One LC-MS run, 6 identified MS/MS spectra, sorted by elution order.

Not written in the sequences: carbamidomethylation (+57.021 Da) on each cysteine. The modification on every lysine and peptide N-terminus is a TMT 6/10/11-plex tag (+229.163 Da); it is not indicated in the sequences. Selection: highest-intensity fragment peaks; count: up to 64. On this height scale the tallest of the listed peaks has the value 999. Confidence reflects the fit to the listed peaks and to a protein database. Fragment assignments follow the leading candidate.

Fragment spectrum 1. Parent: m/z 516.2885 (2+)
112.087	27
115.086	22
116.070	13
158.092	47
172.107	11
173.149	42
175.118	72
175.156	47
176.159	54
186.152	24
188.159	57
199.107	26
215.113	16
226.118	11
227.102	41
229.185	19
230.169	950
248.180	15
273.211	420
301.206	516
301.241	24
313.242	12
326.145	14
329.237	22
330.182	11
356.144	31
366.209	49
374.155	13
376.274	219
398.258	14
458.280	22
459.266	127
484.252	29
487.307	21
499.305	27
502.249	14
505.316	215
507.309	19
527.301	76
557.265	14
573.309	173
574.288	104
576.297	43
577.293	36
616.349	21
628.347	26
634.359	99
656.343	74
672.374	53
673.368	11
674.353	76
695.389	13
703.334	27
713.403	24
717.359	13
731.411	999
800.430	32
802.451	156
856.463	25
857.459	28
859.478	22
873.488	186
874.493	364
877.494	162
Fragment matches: {"175.118": "y1", "459.266": "y4", "574.288": "y5", "703.334": "y6", "329.237": "b1", "458.280": "b2", "573.309": "b3", "672.374": "b4", "800.430": "b5", "857.459": "b6", "158.092": "y1-NH3", "215.113": "y2-NH3", "557.265": "y5-NH3", "301.241": "a1", "112.087": "imm. R-NH3", "230.169": "intact tag"}
Best candidate: VEDVQGR (strong)
Mods: only the fixed ones | Molecular formula: C40[13C]4H75N12[15N]O15 | Monoisotopic mass: 1030.5610 Da | Error: +1.4 ppm | Precursor neutral mass: 1030.562 Da

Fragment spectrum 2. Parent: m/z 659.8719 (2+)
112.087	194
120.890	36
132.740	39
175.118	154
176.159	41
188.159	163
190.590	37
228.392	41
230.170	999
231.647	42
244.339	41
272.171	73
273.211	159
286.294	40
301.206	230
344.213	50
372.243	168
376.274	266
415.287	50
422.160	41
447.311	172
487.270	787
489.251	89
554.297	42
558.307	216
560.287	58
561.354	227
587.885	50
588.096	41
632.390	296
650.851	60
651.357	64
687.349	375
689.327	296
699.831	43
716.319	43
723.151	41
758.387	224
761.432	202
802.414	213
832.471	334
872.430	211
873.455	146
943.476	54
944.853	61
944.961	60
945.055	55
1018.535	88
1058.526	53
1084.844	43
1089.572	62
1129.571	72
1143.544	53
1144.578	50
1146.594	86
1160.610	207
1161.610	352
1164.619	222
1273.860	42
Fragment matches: {"376.274": "y1", "447.311": "y2", "561.354": "y3", "632.390": "y4", "761.432": "y5", "832.471": "y6", "1018.535": "y8", "301.206": "b1", "372.243": "b2", "487.270": "b3", "558.307": "b4", "687.349": "b5", "758.387": "b6", "872.430": "b7", "273.211": "a1", "651.357": "prec-NH3^2", "230.170": "intact tag"}
Best candidate: AADAEANAK (very strong)
Mods: only the fixed ones | Molecular formula: C50[13C]8H97N13[15N]2O19 | Monoisotopic mass: 1317.7294 Da | Error: -0.1 ppm | Precursor neutral mass: 1317.729 Da

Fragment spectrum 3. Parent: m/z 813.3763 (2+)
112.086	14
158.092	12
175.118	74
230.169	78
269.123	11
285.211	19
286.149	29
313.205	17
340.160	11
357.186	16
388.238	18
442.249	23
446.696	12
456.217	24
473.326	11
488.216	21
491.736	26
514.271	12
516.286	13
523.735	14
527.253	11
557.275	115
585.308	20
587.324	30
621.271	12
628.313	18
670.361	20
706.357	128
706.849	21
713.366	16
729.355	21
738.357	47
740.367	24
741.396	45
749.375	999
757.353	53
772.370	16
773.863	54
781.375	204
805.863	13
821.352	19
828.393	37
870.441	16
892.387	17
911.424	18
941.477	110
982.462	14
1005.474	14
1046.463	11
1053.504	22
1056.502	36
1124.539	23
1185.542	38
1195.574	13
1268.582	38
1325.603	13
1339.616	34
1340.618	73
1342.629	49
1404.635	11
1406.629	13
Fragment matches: {"175.118": "y1", "516.286": "y5", "587.324": "y6", "1005.474": "y10", "621.271": "b3", "821.352": "b5", "892.387": "b6", "158.092": "y1-NH3", "286.149": "y2-NH3", "357.186": "y3-NH3", "670.361": "y7-CH4SO", "741.396": "y8-CH4SO", "870.441": "y9-CH4SO", "941.477": "y10-CH4SO", "1056.502": "y11-CH4SO", "1185.542": "y12-CH4SO", "442.249": "b2-CH4SO", "557.275": "b3-CH4SO", "628.313": "b4-CH4SO", "757.353": "b5-CH4SO", "828.393": "b6-CH4SO", "1046.463": "b8-CH4SO", "781.375": "prec-CH4SO^2", "112.086": "imm. R-NH3", "230.169": "intact tag"}
Best candidate: M(ox)EDAEAM(ox)AAAAQR (strong)
Mods: oxidation on M1 and oxidation on M7 | Molecular formula: C61[13C]4H109N18[15N]O25S2 | Monoisotopic mass: 1624.7388 Da | Error: -0.5 ppm | Precursor neutral mass: 1624.738 Da

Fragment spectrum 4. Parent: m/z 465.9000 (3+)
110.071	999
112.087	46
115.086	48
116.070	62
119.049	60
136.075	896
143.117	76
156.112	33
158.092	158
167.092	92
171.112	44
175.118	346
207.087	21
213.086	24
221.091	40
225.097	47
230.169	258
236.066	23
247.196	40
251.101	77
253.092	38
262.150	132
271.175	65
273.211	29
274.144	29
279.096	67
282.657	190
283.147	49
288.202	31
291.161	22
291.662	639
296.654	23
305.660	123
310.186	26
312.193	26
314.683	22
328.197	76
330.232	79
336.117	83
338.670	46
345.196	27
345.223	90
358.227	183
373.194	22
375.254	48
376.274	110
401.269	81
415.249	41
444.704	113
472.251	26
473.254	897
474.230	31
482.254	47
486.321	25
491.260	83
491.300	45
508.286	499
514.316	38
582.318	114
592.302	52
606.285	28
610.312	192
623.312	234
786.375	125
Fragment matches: {"175.118": "y1", "288.202": "y2", "345.223": "y3", "508.286": "y4", "623.312": "y5", "786.375": "y6", "358.227": "b1", "473.254": "b2", "610.312": "b3", "305.660": "b3^2", "444.704": "b5^2", "158.092": "y1-NH3", "271.175": "y2-NH3", "328.197": "y3-NH3", "491.260": "y4-NH3", "606.285": "y5-NH3", "592.302": "b3-H2O", "296.654": "b3-H2O^2", "330.232": "a1", "582.318": "a3", "143.117": "int(GL-CO)", "171.112": "int(GL)", "221.091": "int(YG)", "225.097": "int(DH-CO)", "251.101": "int(YD-CO)", "253.092": "int(DH)", "279.096": "int(YD)", "336.117": "int(DYG)", "110.071": "imm. H", "112.087": "imm. R-NH3", "136.075": "imm. Y", "230.169": "intact tag"}
Best candidate: QDHYDYGLR (very strong)
Mods: only the fixed ones | Molecular formula: C59[13C]4H91N16[15N]O19 | Monoisotopic mass: 1394.6782 Da | Error: +0.0 ppm | Precursor neutral mass: 1394.678 Da

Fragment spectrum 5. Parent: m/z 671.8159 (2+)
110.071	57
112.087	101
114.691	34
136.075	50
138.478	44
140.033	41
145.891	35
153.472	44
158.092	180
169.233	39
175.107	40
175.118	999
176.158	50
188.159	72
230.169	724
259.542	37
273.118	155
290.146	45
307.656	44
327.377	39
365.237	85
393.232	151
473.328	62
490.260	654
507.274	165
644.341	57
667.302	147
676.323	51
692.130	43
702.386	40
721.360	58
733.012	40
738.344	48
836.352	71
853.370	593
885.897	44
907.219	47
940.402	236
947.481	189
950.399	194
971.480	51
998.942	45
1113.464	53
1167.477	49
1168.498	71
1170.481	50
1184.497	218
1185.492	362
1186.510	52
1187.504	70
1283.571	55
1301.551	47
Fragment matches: {"175.118": "y1", "290.146": "y2", "490.260": "y4", "676.323": "y6", "836.352": "y7", "950.399": "y8", "393.232": "b1", "507.274": "b2", "667.302": "b3", "738.344": "b4", "853.370": "b5", "940.402": "b6", "1168.498": "b8", "158.092": "y1-NH3", "273.118": "y2-NH3", "365.237": "a1", "112.087": "imm. R-NH3", "136.075": "imm. Y", "230.169": "intact tag"}
Best candidate: YNCADSLDR (very strong)
Mods: only the fixed ones | Molecular formula: C52[13C]4H88N15[15N]O20S | Monoisotopic mass: 1341.6186 Da | Error: -1.0 ppm | Precursor neutral mass: 1341.617 Da

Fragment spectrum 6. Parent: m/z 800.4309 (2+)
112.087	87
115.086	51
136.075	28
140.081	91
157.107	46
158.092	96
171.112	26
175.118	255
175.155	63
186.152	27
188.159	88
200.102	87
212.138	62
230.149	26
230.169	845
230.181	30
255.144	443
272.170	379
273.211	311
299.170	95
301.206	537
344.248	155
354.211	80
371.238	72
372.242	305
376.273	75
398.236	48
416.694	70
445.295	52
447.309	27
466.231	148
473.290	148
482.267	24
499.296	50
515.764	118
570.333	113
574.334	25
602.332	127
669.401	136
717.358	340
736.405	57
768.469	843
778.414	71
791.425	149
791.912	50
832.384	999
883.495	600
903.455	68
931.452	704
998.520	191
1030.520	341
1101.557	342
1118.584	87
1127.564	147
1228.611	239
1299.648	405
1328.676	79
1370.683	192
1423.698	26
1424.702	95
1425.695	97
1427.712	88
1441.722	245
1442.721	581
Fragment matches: {"175.118": "y1", "272.170": "y2", "371.238": "y3", "499.296": "y4", "570.333": "y5", "669.401": "y6", "768.469": "y7", "883.495": "y8", "998.520": "y9", "1127.564": "y10", "1228.611": "y11", "1299.648": "y12", "301.206": "b1", "372.242": "b2", "473.290": "b3", "602.332": "b4", "717.358": "b5", "832.384": "b6", "931.452": "b7", "1030.520": "b8", "1101.557": "b9", "1328.676": "b11", "157.107": "y1-H2O", "158.092": "y1-NH3", "255.144": "y2-NH3", "354.211": "y3-NH3", "482.267": "y4-NH3", "273.211": "a1", "344.248": "a2", "445.295": "a3", "574.334": "a4", "903.455": "a7", "791.425": "prec-H2O^2", "791.912": "prec-NH3^2", "171.112": "int(VA)", "200.102": "int(AQ)", "299.170": "int(VAQ)", "398.236": "int(VVAQ)", "112.087": "imm. R-NH3", "230.169": "intact tag"}
Best candidate: AATEDDVVAQVPR (very strong)
Mods: only the fixed ones | Molecular formula: C65[13C]4H115N18[15N]O24 | Monoisotopic mass: 1598.8467 Da | Error: +0.3 ppm | Precursor neutral mass: 1598.847 Da

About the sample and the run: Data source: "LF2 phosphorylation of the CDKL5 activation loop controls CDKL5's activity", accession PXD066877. The biological source of the sample is Chlamydomonas reinhardtii. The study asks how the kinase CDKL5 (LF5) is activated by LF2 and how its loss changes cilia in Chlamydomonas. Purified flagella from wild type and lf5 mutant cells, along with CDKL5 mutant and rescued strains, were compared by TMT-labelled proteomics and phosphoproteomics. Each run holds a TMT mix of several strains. Enzymatic digestion was performed using trypsin. MS2 fragmentation method: HCD.